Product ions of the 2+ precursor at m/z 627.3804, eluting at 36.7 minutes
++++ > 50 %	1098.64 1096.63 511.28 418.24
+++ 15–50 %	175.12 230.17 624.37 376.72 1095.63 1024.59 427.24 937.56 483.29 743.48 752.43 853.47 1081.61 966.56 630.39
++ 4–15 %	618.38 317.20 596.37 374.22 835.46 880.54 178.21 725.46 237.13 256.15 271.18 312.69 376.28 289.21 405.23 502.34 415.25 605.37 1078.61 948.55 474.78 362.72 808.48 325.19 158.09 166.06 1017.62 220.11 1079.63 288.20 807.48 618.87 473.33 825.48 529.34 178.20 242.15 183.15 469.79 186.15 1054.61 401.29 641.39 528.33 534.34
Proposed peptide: (tmt)-SGHIQTLLR [99%]
PTMs: a TMT 6/10/11-plex tag on the N-terminus
Theoretical neutral mass: 1252.7455 Da
Matched intensity: 59%
Bond coverage: 8 of 8
Source protein: Transmembrane emp24 domain-containing protein 5 (Tmed5, Q9CXE7)
Organism: Mus musculus
Order taken from the database: none
Marked peaks:
511.28 → b(3)
418.24 → b(6)-H2O²⁺
175.12 → y(1)
230.17 → cleaved tag
624.37 → b(4)
376.72 → b(5)²⁺
427.24 → b(6)²⁺
937.56 → y(8)
483.29 → a(3)
743.48 → y(6)
752.43 → b(5)
853.47 → b(6)
966.56 → b(7)
630.39 → y(5)
618.38 → precursor-H2O²⁺
317.20 → b(1)
596.37 → a(4)
374.22 → b(2)
835.46 → b(6)-H2O
880.54 → y(7)
271.18 → y(2)-NH3
312.69 → b(4)²⁺
289.21 → a(1)
502.34 → y(4)
948.55 → b(7)-H2O
474.78 → b(7)-H2O²⁺
158.09 → y(1)-NH3
288.20 → y(2)
618.87 → precursor-NH3²⁺
825.48 → a(6)
242.15 → internal IQ
401.29 → y(3)

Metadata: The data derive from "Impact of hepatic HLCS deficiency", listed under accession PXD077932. In terms of species, the sample is from Mus musculus. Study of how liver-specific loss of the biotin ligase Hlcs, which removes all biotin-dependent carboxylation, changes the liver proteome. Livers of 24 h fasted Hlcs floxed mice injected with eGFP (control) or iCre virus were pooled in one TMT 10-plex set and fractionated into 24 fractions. Sample conditions: run type: fraction series; material: liver; genotype: Hlcs floxed; time: 24 h fasted; tmt mix: eGFP-injected control and iCre-injected Hlcs liver knockout; fraction: 5. Protease: trypsin. Measured on Orbitrap Fusion Lumos (HCD).